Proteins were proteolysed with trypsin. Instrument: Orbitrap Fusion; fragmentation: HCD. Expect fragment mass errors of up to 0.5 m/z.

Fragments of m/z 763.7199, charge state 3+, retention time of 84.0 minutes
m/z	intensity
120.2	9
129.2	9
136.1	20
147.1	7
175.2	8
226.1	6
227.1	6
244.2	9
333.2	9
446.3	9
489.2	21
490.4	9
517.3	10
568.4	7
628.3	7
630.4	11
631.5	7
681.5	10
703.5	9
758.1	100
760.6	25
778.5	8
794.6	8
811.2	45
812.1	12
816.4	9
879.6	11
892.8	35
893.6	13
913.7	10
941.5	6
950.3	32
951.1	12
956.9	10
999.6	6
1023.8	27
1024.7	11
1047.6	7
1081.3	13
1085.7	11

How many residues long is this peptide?
Residue count: 19.

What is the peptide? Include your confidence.
QDFDYTNEYRLTILALGEK
Confidence: confident

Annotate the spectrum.
758.1,precursor-H2O+++
811.2,y14++
892.8,y15++
950.3,y16++
1023.8,y17++
760.6,y13++
489.2,b4-NH3
136.1,Y immonium
1081.3,y18++
630.4,y6
517.3,y5
913.7,b15-H2O++
129.2,y1-H2O
120.2,F immonium
703.5,y12++
490.4,b4-NH3 isotope
446.3,y4
244.2,b2
333.2,y3
147.1,y1
226.1,b2-H2O

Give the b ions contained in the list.
b2.

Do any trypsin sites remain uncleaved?
No cut occurred after R10, so the count is 1.

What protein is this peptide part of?
MORC family CW-type zinc finger protein 3 (Morc3, F7BJB9), residues 359 to 377.